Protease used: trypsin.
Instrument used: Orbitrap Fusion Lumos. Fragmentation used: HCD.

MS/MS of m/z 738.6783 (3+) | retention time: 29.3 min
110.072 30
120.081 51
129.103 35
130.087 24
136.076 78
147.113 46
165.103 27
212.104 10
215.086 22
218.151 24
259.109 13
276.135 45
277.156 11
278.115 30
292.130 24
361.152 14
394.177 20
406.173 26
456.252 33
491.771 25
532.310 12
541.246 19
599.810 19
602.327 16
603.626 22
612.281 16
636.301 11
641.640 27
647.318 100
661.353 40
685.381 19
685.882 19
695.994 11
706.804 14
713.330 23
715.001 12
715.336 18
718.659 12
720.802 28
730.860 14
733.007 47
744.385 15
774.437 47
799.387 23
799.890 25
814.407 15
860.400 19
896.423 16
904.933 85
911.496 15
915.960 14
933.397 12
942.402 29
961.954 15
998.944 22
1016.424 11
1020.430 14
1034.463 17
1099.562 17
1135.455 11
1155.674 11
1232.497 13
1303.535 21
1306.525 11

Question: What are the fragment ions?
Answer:
imm H: 110.072
imm F: 120.081
y(1)-H2O: 129.103
y(1)-NH3: 130.087
imm Y: 136.076
y(1): 147.113
int NP: 212.104
y(2): 218.151
int YN: 278.115
b(3): 292.130
b(4): 406.173
y(8)^2: 456.252
y(9)^2: 491.771
y(5): 532.310
y(11)^2: 599.810
y(17)^3: 641.640
y(6): 661.353
y(18)^3: 695.994
y(19)^3: 715.001
y(19)^3+i: 715.336
b(13)^2: 720.802
y(13)^2: 730.860
p-NH3^3: 733.007
y(7): 774.437
y(14)^2: 799.387
y(14)^2+i: 799.890
y(16)-NH3^2: 896.423
y(16)^2: 904.933
y(8): 911.496
b(17)-H2O^2: 933.397
b(17)^2: 942.402
y(17)^2: 961.954
b(18)^2: 998.944
b(9): 1016.424
b(19)^2: 1034.463
b(11): 1232.497
b(12): 1303.535

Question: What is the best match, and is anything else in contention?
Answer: AGYNPNHFDSEAHIESNLAK
Confidence in the match: 0.99